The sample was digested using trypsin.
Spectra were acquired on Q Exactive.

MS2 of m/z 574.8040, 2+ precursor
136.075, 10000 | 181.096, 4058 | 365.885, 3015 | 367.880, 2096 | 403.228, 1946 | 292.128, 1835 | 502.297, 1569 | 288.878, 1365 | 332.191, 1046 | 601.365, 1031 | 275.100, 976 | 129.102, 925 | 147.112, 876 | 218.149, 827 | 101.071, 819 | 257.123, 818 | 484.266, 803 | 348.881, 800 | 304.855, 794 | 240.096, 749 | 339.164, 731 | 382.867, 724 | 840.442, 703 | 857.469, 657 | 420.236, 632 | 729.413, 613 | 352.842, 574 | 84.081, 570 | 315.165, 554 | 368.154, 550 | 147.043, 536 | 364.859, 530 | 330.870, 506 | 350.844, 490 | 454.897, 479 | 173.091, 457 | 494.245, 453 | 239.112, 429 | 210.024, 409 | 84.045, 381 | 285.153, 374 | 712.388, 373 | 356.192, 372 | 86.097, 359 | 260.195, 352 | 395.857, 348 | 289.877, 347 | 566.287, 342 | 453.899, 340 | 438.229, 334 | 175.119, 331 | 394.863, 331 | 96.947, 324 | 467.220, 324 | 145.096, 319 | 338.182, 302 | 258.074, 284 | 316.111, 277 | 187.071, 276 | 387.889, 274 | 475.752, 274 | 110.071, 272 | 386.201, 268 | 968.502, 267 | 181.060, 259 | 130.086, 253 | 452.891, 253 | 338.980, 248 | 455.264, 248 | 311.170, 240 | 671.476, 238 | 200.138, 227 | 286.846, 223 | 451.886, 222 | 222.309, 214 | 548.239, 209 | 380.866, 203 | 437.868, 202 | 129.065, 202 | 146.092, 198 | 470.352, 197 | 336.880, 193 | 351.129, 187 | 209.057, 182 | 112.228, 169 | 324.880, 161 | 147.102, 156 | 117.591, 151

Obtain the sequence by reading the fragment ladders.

The precursor's neutral mass is 1147.593 Da, given m/z 574.8040 and charge 2+.

y fragments, read from the C-terminus, starting with one water and one proton (19.018):
y1 147.112: +128.094 = K
y2 218.149: +71.037 = A
y3 332.191: +114.042 = N
y4 403.228: +71.037 = A
y5 502.297: +99.069 = V
y6 601.365: +99.068 = V
y7 729.413: +128.048 = Q
y8 857.469: +128.056 = Q
From the last y ion up to MH+: 291.13 = maybe Q + Y; order not shown

Starting from a proton (1.007), the b series reads from the N-terminus:
b2 292.128: +291.121 = maybe Q + Y; order not shown
b4 548.239: +256.111 = perhaps Q + Q

Sequence with mass gaps: [291.121]QQVVANAK.

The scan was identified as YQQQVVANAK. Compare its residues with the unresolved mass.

The gap of 291.121 is YQ, calculated 291.122.
The whole peptide comes to 1147.599 Da, against 1147.593 measured.

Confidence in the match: very strong
Fragment ions: {"84.05": "Imm-Q-NH3", "84.08": "Imm-K-NH3", "101.07": "Imm-Q", "129.10": "y1-H2O", "130.09": "y1-NH3", "136.08": "Imm-Y", "147.11": "y1", "200.14": "y2-H2O", "218.15": "y2", "257.12": "internal QQ", "275.10": "b2-NH3", "285.15": "internal VAN", "292.13": "b2", "315.17": "y3-NH3", "332.19": "y3", "356.19": "internal QQV", "386.20": "y4-NH3", "403.23": "y4", "502.30": "y5", "548.24": "b4", "566.29": "parent-NH3++", "601.37": "y6", "712.39": "y7-NH3", "729.41": "y7", "840.44": "y8-NH3", "857.47": "y8", "968.50": "y9-NH3"}